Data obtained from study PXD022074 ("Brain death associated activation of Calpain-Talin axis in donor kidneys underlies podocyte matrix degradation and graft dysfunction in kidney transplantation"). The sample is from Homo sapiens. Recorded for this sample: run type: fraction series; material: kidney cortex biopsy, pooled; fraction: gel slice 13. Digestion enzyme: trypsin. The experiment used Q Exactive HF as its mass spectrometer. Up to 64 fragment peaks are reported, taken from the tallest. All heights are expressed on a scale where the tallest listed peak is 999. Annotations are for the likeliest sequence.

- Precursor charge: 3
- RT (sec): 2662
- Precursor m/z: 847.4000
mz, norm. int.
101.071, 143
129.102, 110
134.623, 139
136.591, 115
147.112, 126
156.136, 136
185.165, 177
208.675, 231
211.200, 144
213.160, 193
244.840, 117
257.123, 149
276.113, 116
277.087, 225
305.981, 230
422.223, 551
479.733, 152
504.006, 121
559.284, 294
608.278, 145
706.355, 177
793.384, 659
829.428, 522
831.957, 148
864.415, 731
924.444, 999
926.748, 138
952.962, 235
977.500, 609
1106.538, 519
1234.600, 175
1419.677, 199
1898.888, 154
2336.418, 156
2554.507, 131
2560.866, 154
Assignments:
* 147.11 = y1
* 422.22 = y4
* 559.28 = y5
* 706.36 = y6
* 793.38 = y7
* 864.42 = y8
* 977.50 = y9
* 1106.54 = y10
* 1234.60 = y11
* 1419.68 = y13
* 924.44 = y17++
* 952.96 = y18++
* 213.16 = b2
* 129.10 = y1-H2O
* 185.17 = a2
* 257.12 = internal QQ
* 101.07 = Imm-Q
Peptide candidates:
#1 VLM[+15.9949]EM[+15.9949]GPPYAGQQELASFHSTSK, probability 0.99
Chemical formula: C110H170N28O37S2; Bond coverage: 13 of 22; Measured neutral mass: 2539.178 Da; Stretches of unproven order: V1-L2, M3-M5, P7-A10, G11-Q12, S20-S22